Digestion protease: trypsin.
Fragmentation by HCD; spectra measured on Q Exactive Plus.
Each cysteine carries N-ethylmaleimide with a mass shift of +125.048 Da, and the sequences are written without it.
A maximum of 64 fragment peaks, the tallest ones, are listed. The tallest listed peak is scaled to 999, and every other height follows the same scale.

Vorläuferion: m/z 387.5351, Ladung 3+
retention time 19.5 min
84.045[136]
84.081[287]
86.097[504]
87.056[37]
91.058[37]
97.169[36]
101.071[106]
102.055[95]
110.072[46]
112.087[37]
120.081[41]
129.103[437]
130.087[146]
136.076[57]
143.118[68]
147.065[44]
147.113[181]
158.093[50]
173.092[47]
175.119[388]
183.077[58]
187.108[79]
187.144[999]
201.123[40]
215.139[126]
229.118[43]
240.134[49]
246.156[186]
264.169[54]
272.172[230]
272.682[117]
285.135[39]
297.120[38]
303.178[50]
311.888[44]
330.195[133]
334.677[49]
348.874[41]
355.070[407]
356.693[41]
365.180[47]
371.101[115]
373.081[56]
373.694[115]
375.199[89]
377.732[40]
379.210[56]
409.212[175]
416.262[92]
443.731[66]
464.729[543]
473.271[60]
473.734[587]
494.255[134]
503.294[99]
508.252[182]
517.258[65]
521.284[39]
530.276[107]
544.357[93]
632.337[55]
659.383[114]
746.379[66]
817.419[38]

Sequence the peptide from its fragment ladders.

The precursor, m/z 387.5351 with charge state 3+, has neutral mass 1159.583 Da.

The y-ion series, read from the C-terminus, with a start of 19.018 (water plus a proton):
y1 175.119: +156.101 = R
y2 246.156: +71.037 = A
y3 375.199: +129.043 = E
y4 503.294: +128.095 = K
y5 632.337: +129.043 = E
y6 746.379: +114.042 = N
y7 817.419: +71.040 = A
Subtract the last y ion from the whole peptide (MH+): 343.17 = a gap, not read here

Sequence with mass gaps: <343.17>ANEKEAR.

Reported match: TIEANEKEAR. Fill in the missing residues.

343.17 Da is TIE, whose residues add up to 343.174.
Its calculated mass is 1159.583 Da, and the precursor gives 1159.583.

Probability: 0.99
Fragment assignments: 84.045 [imm E-H2O], 84.081 [imm K-NH3], 86.097 [imm L/I], 87.056 [imm N], 102.055 [imm E], 112.087 [imm R-NH3], 158.093 [y1-NH3], 175.119 [y1], 187.144 [a2], 215.139 [b2], 246.156 [y2], 365.180 [y6-NH3++], 373.694 [y6++], 375.199 [y3], 409.212 [y7++], 464.729 [y8-H2O++], 473.734 [y8++], 503.294 [y4], 530.276 [y9++], 632.337 [y5], 746.379 [y6], 817.419 [y7]